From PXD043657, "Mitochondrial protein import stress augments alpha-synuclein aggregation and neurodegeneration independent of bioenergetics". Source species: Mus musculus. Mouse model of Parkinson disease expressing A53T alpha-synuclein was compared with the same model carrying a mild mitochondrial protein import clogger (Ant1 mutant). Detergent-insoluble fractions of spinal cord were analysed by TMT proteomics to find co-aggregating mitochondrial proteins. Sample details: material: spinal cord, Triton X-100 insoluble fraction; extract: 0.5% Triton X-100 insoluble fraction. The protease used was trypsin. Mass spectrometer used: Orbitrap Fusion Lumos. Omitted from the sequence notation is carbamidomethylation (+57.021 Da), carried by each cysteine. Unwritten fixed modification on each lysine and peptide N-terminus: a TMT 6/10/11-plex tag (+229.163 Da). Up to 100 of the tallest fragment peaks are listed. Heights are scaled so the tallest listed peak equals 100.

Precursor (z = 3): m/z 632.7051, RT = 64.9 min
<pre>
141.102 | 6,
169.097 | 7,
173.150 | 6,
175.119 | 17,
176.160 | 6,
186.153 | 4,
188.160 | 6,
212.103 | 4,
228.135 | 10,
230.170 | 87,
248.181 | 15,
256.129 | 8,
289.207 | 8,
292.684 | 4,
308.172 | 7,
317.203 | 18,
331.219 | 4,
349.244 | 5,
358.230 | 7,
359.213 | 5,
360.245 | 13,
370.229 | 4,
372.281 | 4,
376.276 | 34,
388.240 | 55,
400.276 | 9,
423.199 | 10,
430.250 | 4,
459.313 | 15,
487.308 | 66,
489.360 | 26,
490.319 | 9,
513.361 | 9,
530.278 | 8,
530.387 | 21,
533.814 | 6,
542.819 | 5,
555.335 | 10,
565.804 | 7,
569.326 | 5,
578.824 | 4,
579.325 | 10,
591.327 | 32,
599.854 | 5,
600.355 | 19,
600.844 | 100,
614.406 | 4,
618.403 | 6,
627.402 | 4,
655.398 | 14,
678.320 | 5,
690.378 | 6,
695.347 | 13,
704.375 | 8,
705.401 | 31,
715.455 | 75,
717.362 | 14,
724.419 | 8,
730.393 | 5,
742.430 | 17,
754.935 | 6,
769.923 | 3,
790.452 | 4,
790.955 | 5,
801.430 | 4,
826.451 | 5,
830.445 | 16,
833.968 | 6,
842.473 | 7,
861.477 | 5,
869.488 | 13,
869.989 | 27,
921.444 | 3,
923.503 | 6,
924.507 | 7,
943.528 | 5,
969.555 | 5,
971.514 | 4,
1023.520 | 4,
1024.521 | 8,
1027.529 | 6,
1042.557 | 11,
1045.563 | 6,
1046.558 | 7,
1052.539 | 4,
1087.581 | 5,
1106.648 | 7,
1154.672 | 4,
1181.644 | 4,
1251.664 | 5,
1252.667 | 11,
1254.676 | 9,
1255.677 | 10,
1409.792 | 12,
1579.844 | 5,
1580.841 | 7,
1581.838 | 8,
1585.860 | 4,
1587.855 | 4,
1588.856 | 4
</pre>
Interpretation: SAVPASPARDPELK, probability 99%
PTMs: only the fixed ones; Calculated monoisotopic mass: 1895.0882 Da; Precursor mass error: +2.8 ppm; Share of listed intensity explained: 49%; Residues whose order the peaks leave open: P4-A5, P7-R9
Marked peaks:
mz,ion
230.17,tag ion
256.13,internal-PAS
289.21,a1
317.20,b1
358.23,y4(2+)
360.25,a2
370.23,b2-H2O
376.28,y1
388.24,b2
459.31,a3
487.31,b3
489.36,y2
533.81,b9(2+)
569.33,y8-NH3(2+)
591.33,b10(2+)
618.40,y3
627.40,a5
655.40,b5
704.38,b12(2+)
705.40,y11(2+)
715.46,y4
724.42,b6-H2O
742.43,b6
754.94,y12(2+)
790.45,y13(2+)
790.96,y13(2+)+i
969.56,y6-NH3
1154.67,y8
1181.64,b10
1409.79,y11